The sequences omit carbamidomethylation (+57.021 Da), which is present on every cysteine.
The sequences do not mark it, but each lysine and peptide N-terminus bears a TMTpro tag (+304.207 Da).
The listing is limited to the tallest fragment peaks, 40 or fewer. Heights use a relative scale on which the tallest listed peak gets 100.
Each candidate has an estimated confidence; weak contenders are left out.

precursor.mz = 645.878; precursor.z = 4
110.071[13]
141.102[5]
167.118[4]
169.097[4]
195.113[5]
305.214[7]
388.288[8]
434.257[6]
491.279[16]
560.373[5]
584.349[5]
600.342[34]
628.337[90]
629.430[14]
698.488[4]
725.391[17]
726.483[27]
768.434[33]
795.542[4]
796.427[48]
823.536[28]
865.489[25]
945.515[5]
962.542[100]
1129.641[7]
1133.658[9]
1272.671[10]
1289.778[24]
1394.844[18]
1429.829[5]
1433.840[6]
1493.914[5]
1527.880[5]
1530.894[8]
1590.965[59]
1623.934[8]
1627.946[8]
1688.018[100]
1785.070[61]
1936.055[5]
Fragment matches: 110.071 -> immonium H, 141.102 -> internal PA-CO, 167.118 -> internal PP-CO, 169.097 -> internal PA, 195.113 -> internal PP, 305.214 -> intact tag, 434.257 -> b1, 491.279 -> b2, 584.349 -> y5, 600.342 -> a3, 628.337 -> b3, 629.430 -> internal PVK, 725.391 -> b4, 726.483 -> internal PPVK, 768.434 -> y7, 796.427 -> b5, 823.536 -> internal PPPVK, 865.489 -> y8, 945.515 -> y9-NH3, 962.542 -> y9, 1394.844 -> y10, 1493.914 -> y11, 1590.965 -> y12, 1688.018 -> y13, 1785.070 -> y14
Suggested sequence: EGHPAPPPVKPPPSPVNVR (confidence 99%)
Calculated mass: 2579.4833 Da; Matched intensity: 86%

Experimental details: Sampled organism(s): Rattus norvegicus. Conditions of this sample: material: hippocampus; time: aged (70 weeks old at start); tmt mix: ethanol gavage and water gavage rats; fraction: 4. enzyme=trypsin. Instrument = Q Exactive HF.